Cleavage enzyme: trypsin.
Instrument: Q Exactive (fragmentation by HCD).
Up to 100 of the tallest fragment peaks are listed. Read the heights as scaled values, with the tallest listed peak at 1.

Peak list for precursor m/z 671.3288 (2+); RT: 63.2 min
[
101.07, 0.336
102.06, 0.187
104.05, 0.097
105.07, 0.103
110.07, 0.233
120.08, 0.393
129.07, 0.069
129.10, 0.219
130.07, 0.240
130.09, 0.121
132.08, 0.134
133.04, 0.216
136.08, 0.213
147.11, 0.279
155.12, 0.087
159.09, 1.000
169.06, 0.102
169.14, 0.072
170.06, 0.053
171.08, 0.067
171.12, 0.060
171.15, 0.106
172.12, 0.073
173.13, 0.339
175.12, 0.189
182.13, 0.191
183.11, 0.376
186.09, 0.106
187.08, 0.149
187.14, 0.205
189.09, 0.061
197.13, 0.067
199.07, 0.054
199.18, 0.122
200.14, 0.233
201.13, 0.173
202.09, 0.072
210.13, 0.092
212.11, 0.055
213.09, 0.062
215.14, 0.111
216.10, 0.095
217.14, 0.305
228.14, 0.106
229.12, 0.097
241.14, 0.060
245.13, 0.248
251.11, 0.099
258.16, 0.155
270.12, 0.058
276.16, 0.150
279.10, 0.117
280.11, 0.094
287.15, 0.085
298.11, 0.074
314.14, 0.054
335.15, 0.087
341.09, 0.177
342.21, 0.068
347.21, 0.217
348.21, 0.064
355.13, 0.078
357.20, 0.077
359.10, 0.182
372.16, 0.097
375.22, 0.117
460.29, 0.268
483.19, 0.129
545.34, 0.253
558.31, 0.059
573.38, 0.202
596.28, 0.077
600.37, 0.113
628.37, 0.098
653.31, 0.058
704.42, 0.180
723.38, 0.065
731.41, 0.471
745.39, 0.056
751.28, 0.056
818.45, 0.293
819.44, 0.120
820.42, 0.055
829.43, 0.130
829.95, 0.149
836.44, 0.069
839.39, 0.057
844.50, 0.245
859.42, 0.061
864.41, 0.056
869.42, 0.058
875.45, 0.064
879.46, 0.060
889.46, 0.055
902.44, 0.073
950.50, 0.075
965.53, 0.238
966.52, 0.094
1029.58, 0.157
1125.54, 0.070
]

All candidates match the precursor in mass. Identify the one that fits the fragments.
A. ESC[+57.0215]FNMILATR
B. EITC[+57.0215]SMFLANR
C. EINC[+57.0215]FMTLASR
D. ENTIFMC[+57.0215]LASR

A.

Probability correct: 0.99
Annotation:
- y1, 175.12
- y2, 276.16
- y3, 347.21
- y4, 460.29
- y5, 573.38
- y6, 704.42
- y7, 818.45
- y8, 965.53
- y9, 1125.54
- y2-H2O, 258.16
- b2-H2O, 199.07
- b3-H2O, 359.10
- a1, 102.06
- a2, 189.09
- M immonium, 104.05
- F immonium, 120.08
- C(cam) immonium, 133.04